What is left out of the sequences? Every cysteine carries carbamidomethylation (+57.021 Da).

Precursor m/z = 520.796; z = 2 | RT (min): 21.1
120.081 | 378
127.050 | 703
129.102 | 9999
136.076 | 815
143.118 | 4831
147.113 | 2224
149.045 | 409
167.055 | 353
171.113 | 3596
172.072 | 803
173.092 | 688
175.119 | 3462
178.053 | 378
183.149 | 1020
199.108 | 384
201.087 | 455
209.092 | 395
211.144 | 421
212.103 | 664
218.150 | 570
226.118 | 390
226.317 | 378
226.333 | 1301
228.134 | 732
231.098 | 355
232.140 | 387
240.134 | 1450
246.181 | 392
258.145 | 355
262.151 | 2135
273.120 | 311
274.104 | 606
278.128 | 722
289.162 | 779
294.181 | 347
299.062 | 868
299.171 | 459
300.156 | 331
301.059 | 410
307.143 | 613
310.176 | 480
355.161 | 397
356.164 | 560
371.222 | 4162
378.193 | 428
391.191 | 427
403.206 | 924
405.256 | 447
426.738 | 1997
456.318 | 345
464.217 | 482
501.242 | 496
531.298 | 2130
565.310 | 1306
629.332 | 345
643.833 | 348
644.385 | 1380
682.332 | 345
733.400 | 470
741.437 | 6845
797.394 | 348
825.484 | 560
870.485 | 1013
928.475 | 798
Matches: {"GLEPLKNNR": "confident, 99%"}
PTMs: none
Formula: C44H77N15O14
Calculated monoisotopic mass: 1039.5774 Da
Matched intensity: 45%
Bonds covered: 7 of 8
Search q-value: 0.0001
Order not shown by the fragments: G1-L2
Fragment annotation:
a2	143.118
b2	171.113
y1	175.119
int. PL-CO	183.149
int. PL	211.144
y2	289.162
b3	300.156
y6^2	371.222
y3	403.206
y7-H2O^2	426.738
y4	531.298
y5	644.385
y6	741.437
y7	870.485

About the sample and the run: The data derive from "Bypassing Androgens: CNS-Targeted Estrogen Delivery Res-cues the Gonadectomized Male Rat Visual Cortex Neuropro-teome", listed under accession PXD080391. Material from Rattus norvegicus was analysed. Experimental condition: strain: Brown Norway; material: visual cortex. enzyme=trypsin. The mass spectrometer used for acquisition was Orbitrap Exploris 480.